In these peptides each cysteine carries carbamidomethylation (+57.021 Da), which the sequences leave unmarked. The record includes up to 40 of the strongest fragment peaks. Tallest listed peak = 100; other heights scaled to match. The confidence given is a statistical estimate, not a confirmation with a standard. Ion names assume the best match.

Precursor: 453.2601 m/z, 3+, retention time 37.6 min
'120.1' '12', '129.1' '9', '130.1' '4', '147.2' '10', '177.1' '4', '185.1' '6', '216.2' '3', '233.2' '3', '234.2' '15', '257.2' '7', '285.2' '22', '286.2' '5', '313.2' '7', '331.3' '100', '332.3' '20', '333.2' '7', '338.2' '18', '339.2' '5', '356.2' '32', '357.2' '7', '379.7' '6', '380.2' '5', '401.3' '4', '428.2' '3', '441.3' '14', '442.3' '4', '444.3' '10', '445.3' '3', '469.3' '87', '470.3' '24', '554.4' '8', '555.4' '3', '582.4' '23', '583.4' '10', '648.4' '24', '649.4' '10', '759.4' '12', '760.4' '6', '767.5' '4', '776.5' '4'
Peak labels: 147.2 y1 | 234.2 y2 | 331.3 y3 | 444.3 y4 | 648.4 y6 | 776.5 y7 | 285.2 b2 | 356.2 b3 | 469.3 b4 | 582.4 b5 | 767.5 b7 | 129.1 y1-H2O | 216.2 y2-H2O | 313.2 y3-H2O | 759.4 y7-NH3 | 379.7 y7-H2O^2 | 338.2 b3-H2O | 257.2 a2 | 441.3 a4 | 120.1 immonium F | 357.2 b3+i | 470.3 b4+i | 583.4 b5+i | 649.4 y6+i | 760.4 y7-NH3+i
Likeliest peptide: HFALIQGFIPSK
Conf.: near certain
Modifications: none | Elemental formula: C66H100N16O15 | Precursor error: +2.3 ppm | Matched intensity: 85% | Cleavages seen: 10 of 11 | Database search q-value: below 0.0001 | Protein: A-type ATP synthase subunit I (Nmar_1693, A9A2R2) | Organism: Nitrosopumilus maritimus

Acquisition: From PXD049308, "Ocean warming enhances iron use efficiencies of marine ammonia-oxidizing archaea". The sample comes from Nitrosopumilus maritimus SCM1. Sample conditions: strain: SCM1; material: whole cells; medium: trace metal clean medium with 1 mM ammonia. The digestion used trypsin. Data acquired on Orbitrap Fusion. Fragment m/z values are accurate only to about 0.5.